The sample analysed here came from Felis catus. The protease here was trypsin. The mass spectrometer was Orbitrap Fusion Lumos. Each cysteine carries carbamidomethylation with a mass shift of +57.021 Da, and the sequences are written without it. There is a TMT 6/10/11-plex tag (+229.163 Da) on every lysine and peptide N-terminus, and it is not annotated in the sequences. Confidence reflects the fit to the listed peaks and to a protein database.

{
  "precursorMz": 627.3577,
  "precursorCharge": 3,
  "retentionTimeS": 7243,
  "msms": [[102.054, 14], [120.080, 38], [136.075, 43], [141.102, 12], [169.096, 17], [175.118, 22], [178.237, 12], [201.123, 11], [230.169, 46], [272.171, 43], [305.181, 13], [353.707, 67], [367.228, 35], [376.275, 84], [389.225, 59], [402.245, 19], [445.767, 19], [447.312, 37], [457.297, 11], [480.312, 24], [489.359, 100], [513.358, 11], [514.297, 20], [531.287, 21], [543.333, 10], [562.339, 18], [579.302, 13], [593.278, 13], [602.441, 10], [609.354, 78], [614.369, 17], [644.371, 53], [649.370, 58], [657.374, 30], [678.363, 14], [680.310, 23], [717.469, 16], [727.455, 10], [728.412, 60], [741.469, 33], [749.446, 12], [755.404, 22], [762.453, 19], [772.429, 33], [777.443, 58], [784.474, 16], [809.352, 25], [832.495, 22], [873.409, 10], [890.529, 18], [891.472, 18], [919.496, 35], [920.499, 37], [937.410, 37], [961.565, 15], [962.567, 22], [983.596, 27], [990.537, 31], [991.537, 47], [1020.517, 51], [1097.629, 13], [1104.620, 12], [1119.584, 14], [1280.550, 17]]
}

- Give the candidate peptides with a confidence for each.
  HLEPALAFQLELNR
Confidence: firm, 99%
Other candidates: none

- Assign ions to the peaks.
  175.12: y1 +R, 402.25: y3 +LN, 531.29: y4 +E, 644.37: y5 +L, 772.43: y6 +Q, 919.50: y7 +F, 990.54: y8 +A, 367.23: b1 +H, 480.31: b2 +L, 609.35: b3 +E, 305.18: b3^2, 353.71: b4^2 +P, 777.44: b5 +A, 389.23: b5^2, 890.53: b6 +L, 445.77: b6^2, 961.57: b7 +A, 755.40: y6-17, 749.45: a5, 102.05: immonium E, 120.08: immonium F, 230.17: tag ion, 920.50: y7 isotope
Probable co-eluting peptide: DM[Oxidation]TSEQLDDILK/3 at m/z 628.00, with 376.28: y1, 489.36: y2, 593.28: b3, 602.44: y3, 680.31: b4, 717.47: y4, 809.35: b5, 832.50: y5, 937.41: b6, 1280.55: b9